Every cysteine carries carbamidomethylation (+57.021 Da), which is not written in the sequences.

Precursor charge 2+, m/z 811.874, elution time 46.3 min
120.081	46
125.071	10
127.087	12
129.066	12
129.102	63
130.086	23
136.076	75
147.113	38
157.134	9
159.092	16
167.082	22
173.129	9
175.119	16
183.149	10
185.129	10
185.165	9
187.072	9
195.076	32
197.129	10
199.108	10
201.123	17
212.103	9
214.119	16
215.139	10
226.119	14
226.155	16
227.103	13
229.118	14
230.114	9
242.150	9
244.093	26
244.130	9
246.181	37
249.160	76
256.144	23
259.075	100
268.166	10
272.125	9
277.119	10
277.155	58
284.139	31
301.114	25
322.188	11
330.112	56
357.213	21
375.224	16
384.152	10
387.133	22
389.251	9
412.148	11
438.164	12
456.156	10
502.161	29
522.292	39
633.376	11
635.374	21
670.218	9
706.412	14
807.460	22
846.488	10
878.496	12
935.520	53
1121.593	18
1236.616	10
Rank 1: [Gln->pyro-Glu]-QM[Oxidation]AGDGEGATALFEVK (confidence 99%)
Modified residues: cyclisation to pyroglutamate on the N-terminus and oxidation on M2
Elemental formula: C69H107N17O26S
Share of listed intensity explained: 62%
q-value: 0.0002
Source protein: Arginine biosynthesis bifunctional protein ArgJ (argJ, C7GEI1)
Location: 288-303
Species: Roseburia intestinalis
Order taken from the database: Q1-M2, G6-E7
Matched peaks: 147.113 y1+ | 246.181 y2+ | 375.224 y3+ | 522.292 y4+ | 635.374 y5+ | 706.412 y6+ | 807.460 y7+ | 878.496 y8+ | 935.520 y9+ | 1121.593 y11+ | 1236.616 y12+ | 259.075 b2+ | 330.112 b3+ | 387.133 b4+ | 502.161 b5+ | 129.102 y1-H2O+ | 130.086 y1-NH3+ | 357.213 y3-H2O+ | 195.076 b2-CH4SO+ | 438.164 b5-CH4SO+ | 670.218 b7-H2O+ | 129.066 int. AG | 157.134 int. AL-CO | 185.129 int. AL | 187.072 int. GE | 201.123 int. EV-CO | 212.103 int. GAT-H2O | 226.119 int. ATA-H2O | 229.118 int. EV | 230.114 int. GAT | 244.093 int. AGD | 244.130 int. ATA | 277.119 int. FE | 301.114 int. AGDG | 120.081 immonium F

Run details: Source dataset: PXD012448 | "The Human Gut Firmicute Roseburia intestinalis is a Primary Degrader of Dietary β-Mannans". Organism of origin: Roseburia intestinalis L1-82. The study asks how the gut Firmicute Roseburia intestinalis degrades dietary β-mannans. Cultures grown on YCFA with glucose or acetylated galactoglucomannan (AcGGM) as sole carbon source were compared by label-free proteomics of gel-fractionated proteins. The sample: strain: L1-82; genome: PRJNA30005; medium: YCFA with 0.5% acetylated galactoglucomannan; time: mid-exponential phase. Protease: trypsin. Acquisition: HCD on Q Exactive.